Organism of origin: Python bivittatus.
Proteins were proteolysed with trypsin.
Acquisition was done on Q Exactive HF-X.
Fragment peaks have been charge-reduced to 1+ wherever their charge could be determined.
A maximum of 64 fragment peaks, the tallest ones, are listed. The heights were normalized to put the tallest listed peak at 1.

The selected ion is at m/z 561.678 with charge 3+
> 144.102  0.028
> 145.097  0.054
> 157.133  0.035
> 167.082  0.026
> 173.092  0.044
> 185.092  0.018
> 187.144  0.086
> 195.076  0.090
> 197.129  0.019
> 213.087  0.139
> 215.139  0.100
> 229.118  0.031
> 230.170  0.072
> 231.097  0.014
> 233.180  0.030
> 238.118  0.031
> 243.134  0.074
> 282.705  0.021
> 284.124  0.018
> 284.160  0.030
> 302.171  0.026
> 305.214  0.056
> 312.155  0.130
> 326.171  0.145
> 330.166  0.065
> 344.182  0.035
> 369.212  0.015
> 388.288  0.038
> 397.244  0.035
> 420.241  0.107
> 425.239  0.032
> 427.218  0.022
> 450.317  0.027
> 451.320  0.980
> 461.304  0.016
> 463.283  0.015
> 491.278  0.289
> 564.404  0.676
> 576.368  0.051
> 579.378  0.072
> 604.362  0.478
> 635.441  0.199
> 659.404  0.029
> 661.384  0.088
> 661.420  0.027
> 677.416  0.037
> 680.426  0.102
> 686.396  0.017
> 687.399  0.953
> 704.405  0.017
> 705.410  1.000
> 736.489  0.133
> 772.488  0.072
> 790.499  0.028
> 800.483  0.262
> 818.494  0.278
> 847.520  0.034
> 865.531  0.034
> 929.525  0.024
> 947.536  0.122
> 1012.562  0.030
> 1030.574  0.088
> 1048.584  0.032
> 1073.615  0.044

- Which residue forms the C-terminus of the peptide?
  Lysine, symbol K.

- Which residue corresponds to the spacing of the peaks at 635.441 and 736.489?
  The observed gap, 101.048, agrees with the residue mass of threonine (T), 101.048.

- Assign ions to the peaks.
  451.32	y1 +K(tmtpro)
564.40	y2 +I
282.71	y2++
635.44	y3 +A
736.49	y4 +T
865.53	y5 +E
420.24	b1 +(tmtpro)-D
491.28	b2 +A
604.36	b3 +L
705.41	b4 +T
818.49	b5 +L
947.54	b6 +E
1048.58	b7 +T
847.52	y5-H2O
687.40	b4-H2O
800.48	b5-H2O
929.53	b6-H2O
1030.57	b7-H2O
463.28	a2
576.37	a3
677.42	a4
790.50	a5
145.10	TA-CO internal
173.09	TA internal
187.14	LT-CO internal
197.13	LT-H2O internal
213.09	ET-H2O internal
215.14	LT internal
231.10	ET internal
243.13	LE internal
326.17	TLE-H2O internal
344.18	TLE internal
305.21	intact tag

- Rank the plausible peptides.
  (tmtpro)-DALTLETAIK(tmtpro)
Confidence in the match: firm, 99%

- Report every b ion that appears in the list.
  b1, b2, b3, b4, b5, b6 and b7.

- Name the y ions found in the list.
  y1, y2, y3, y4 and y5.